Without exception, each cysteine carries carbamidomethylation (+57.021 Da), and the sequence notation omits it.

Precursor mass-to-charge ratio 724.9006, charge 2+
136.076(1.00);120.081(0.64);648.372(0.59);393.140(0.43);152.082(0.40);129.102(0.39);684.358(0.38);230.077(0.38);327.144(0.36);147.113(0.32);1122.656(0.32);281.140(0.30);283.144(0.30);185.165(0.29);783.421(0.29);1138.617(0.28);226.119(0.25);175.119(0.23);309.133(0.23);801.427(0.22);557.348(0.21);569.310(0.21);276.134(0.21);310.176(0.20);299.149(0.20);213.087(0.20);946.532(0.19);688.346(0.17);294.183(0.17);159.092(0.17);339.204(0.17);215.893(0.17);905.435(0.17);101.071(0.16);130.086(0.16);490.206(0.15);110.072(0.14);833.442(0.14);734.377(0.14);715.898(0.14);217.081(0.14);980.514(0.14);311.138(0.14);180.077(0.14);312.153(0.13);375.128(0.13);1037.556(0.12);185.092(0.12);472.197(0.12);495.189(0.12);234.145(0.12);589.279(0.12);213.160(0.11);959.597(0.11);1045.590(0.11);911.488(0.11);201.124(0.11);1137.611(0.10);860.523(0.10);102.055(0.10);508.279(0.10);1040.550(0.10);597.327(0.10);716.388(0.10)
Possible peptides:
#1 [+42.0106]-HFYVVIPQIYK, probability 80%
#2 other, probability 20%
Observed mass: 1447.787 Da
Fragment assignments: 101.07 = imm. Q, 110.07 = imm. H, 120.08 = imm. F, 129.10 = y1-H2O, 130.09 = y1-NH3, 136.08 = imm. Y, 147.11 = y1, 152.08 = a1, 180.08 = b1, 185.17 = internal VI-CO, 213.16 = internal VI, 226.12 = internal PQ, 283.14 = internal FY-CO, 299.15 = a2, 309.13 = b2-H2O, 310.18 = y2, 311.14 = internal FY, 327.14 = b2, 339.20 = internal IPQ, 472.20 = b3-H2O, 490.21 = b3, 589.28 = b4, 648.37 = y5, 688.35 = b5, 715.90 = precursor-H2O++, 716.39 = precursor-NH3++, 783.42 = b6-H2O, 801.43 = b6, 860.52 = y7, 959.60 = y8, 1122.66 = y9

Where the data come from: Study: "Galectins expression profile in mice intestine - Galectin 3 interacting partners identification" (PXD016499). In terms of species, the sample is from Mus musculus. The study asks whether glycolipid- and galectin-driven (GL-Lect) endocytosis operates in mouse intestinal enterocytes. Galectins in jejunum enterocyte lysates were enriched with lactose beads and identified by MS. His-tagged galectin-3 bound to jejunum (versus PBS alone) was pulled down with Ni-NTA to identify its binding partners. Experimental condition: strain: C57BL/6; material: jejunum enterocytes. The protease here was trypsin. For these spectra the fragmentation method was HCD.